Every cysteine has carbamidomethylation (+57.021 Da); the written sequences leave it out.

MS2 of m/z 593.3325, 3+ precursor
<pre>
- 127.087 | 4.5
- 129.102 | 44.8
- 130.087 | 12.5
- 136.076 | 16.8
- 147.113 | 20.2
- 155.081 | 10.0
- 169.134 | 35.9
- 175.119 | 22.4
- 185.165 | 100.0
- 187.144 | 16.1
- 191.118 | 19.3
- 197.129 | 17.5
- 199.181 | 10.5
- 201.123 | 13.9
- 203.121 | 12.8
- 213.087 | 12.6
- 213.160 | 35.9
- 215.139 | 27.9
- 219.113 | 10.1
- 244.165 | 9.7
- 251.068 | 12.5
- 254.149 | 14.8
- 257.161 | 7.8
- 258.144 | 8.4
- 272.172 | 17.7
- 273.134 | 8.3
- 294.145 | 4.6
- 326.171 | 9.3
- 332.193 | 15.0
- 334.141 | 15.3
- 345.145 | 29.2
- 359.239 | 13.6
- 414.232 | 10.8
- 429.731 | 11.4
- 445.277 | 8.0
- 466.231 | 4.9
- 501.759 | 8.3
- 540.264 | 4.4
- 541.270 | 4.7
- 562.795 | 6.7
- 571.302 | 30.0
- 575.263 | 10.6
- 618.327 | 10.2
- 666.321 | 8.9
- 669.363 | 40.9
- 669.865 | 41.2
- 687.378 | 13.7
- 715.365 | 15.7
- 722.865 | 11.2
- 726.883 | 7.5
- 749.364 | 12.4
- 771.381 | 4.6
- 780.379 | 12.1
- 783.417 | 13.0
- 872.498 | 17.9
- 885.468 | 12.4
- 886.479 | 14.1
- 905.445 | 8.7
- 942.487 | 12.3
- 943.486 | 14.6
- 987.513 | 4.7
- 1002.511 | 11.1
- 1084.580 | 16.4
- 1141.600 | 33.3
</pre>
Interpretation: VILDPVGPDGKNQLGQK (very high, 99%)
Modifications: none
Formula: C78H132N22O25
Theoretical neutral mass: 1776.9734 Da
Precursor mass error: +1.3 ppm
Bonds covered: 11 of 16
Protein: Major vault protein (MVP, Q14764)
Residues: 283-299
Taxon: Homo sapiens
Neutral mass: 1776.976 Da
Order not fixed by the main ion series: V1-I2, P5-V6, G10-K11, N12-Q13, G15-Q16
Ions assigned:
- y_1, 147.113
- y_3, 332.193
- y_4, 445.277
- y_6, 687.378
- y_8, 872.498
- y_9, 987.513
- y_10, 1084.580
- y_11, 1141.600
- y_11^2, 571.302
- y_13^2, 669.363
- y_14^2, 726.883
- y_15^2, 783.417
- b_2, 213.160
- y_1-H2O, 129.102
- y_1-NH3, 130.087
- y_2-H2O, 257.161
- y_2-NH3, 258.144
- y_11-NH3^2, 562.795
- a_2, 185.165
- internal-PVG, 254.149
- internal-LDP, 326.171
- internal-PVGPD, 466.231
- y_13^2 M+1, 669.865

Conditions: Organism of origin: Homo sapiens. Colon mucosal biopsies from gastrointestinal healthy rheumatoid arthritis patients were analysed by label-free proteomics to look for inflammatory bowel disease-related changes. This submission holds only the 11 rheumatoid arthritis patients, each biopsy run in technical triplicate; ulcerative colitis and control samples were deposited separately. Sample details: material: colon mucosa biopsy; clinical group: rheumatoid arthritis, gastrointestinal healthy; method: label-free LC-MS/MS, Q Exactive Plus, positive DDA. Fragment ions were generated by HCD.